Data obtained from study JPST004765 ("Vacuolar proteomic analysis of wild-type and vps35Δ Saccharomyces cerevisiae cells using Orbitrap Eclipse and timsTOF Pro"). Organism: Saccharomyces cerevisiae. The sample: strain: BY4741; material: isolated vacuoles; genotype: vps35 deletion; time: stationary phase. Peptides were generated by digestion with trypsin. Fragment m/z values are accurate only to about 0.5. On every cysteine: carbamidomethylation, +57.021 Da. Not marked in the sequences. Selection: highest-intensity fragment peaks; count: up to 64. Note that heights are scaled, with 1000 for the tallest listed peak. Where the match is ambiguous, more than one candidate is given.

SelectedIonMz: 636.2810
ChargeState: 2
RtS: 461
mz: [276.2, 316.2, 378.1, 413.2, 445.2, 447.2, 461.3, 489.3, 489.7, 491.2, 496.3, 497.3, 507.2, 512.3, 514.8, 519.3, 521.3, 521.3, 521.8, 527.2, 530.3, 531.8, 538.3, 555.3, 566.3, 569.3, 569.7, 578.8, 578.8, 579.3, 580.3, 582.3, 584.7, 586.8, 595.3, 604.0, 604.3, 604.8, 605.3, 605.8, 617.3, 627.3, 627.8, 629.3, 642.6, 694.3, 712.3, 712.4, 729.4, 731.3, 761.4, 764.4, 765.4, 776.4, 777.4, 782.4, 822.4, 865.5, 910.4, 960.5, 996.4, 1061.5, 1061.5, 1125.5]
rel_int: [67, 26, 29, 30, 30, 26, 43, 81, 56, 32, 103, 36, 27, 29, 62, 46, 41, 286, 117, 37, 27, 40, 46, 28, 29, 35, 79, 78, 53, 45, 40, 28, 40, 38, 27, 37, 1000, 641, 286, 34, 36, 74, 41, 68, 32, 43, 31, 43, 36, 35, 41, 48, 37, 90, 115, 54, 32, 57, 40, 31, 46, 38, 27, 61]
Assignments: 276.2: y2 +EK, 496.3: y4 +YG, 521.3: y8 2+, 578.8: y9 2+ +D, 491.2: b4, 776.4: b6 +RE, 996.4: b8 +YG, 1125.5: b9 +E, 764.4: y6-NH3, 910.4: y7-H2O, 629.3: b5-H2O, 497.3: y4 M+1
Peptide: DDIM[+15.9949]REYGEK
Conf.: 0.85
Runners-up: n/a
Theoretical neutral mass: 1270.5500 Da
Precursor error: -2.0 ppm
Neutral mass: 1270.547 Da